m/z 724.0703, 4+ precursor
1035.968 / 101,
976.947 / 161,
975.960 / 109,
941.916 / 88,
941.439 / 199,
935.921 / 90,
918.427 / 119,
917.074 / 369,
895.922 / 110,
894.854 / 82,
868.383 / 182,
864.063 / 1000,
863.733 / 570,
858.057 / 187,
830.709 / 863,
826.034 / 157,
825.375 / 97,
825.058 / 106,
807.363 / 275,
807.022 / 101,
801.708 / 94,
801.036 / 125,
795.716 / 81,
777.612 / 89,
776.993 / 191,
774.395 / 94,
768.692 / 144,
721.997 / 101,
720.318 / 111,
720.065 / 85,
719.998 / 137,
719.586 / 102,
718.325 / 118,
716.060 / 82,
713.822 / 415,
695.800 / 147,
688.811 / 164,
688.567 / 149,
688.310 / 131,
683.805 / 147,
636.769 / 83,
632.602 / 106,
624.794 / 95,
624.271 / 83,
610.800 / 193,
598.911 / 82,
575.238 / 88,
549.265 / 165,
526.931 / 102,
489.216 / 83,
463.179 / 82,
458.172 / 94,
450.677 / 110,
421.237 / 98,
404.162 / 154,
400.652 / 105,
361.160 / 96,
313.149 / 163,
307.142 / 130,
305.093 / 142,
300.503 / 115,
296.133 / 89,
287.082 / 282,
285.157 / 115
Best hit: [Carbamyl]-TC[Carbamidomethyl]VADESHAGC[Carbamidomethyl]DKSLHTLFGDELC[Carbamidomethyl]K
Confidence in the match: 0.40
Observed mass: 2892.252 Da
Assigned peaks: [(864.063, "y23+++ M+1"), (830.709, "y22+++"), (863.733, "y23+++"), (917.074, "y24+++"), (287.082, "b2-H2O+"), (807.363, "y21+++ M+1"), (868.383, "y7+"), (549.265, "y4+"), (404.162, "b3+"), (768.692, "y20+++"), (305.093, "b2+"), (307.142, "y2+"), (975.960, "y17++"), (807.022, "y21+++"), (1035.968, "y18-NH3++"), (361.160, "y6++"), (774.395, "y13++"), (463.179, "b8-H2O++")]

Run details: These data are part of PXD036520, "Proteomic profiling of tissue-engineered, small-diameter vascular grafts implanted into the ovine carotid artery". Taxonomy: Ovis aries. Cleaved with trypsin. The experiment used timsTOF Pro as its mass spectrometer.